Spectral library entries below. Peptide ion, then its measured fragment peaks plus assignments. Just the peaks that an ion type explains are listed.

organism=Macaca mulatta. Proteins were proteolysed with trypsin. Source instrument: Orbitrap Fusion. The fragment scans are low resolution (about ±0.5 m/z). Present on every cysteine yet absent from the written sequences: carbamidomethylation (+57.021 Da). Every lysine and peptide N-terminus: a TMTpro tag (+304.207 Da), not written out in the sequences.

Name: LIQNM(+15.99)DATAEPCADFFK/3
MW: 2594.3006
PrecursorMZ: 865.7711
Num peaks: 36
418.32 5 b1
451.35 26 y1
452.31 4 y1 13C
531.39 9 b2
546.35 6 y6++
594.83 100 y7++
598.47 46 y2
599.44 7 y2 13C
604.34 19 b8++
630.87 53 b9-H2O++
659.49 24 b3 or y8++
694.87 5 y9++
704.40 28 b10++
745.53 23 y3
746.59 5 y3 13C
753.00 14 b11++
920.62 5 b5
931.59 8 y5
999.61 15 b15++
1073.09 15 b16++
1091.76 19 y6
1092.71 6 y6 13C
1106.64 19 b7
1107.75 4 b7 13C
1188.70 82 y7
1189.71 33 y7 13C
1207.66 12 b8
1208.69 4 b8 13C
1278.71 14 b9
1279.70 6 b9 13C
1317.73 12 y8
1318.78 5 y8 13C
1389.81 5 b10-H2O
1407.83 84 b10
1408.77 32 b10 13C
1504.82 4 b11
Estimated probability: 0.99

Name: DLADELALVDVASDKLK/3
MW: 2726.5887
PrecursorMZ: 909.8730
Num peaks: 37
420.21 26 b1
451.33 65 y1
481.37 23 b6++
498.85 61 y3++
516.82 50 b7++
564.40 37 y2
573.28 23 b8++
599.86 26 y5++
604.38 22 b3
622.88 21 b9++
684.97 77 y7++
719.37 66 b4
742.45 20 y8++
848.47 100 b5
884.10 26 y11++
961.59 30 b6
996.70 33 y3
1005.14 35 y13++
1032.56 67 b7
1033.62 47 b7 13C
1082.60 44 b15++
1098.30 32 y15++
1111.82 20 y4
1139.18 39 b16++
1145.67 42 b8
1155.18 26 y16++
1198.80 74 y5
1244.75 32 b9
1245.83 23 b9 13C
1269.83 59 y6
1271.02 21 y6 13C
1359.79 60 b10
1360.78 28 b10 13C
1458.79 19 b11
1483.90 34 y8
1732.00 42 b14
1732.97 31 b14 13C
Estimated probability: 0.99

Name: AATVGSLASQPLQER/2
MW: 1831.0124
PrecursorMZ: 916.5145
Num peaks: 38
376.22 27 b1
447.28 17 b2
530.39 11 b3-H2O
548.34 33 b3
619.42 9 a4
625.36 14 y5-NH3
629.39 23 b4-H2O
642.39 83 y5
643.36 10 y5 13C
647.39 30 b4
704.42 14 b5
770.39 13 y6
773.50 10 b6-H2O
791.43 19 b6
857.51 32 y7
858.42 10 y7 13C
886.52 18 b7-H2O
904.51 9 b7
907.49 33 parent-H2O++
928.52 39 y8
929.51 10 y8 13C
975.57 34 b8
1041.54 9 y9
1062.73 10 b9
1128.70 17 y10
1129.51 8 y10 13C
1172.65 37 b10-H2O
1185.61 100 y11
1190.64 49 b10
1191.63 8 b10 13C
1284.65 42 y12
1285.74 7 y12 13C
1385.76 48 y13
1386.74 18 y13 13C
1400.76 9 b12
1456.74 67 y14
1457.69 17 y14 13C
1657.83 8 b14
Estimated probability: 0.99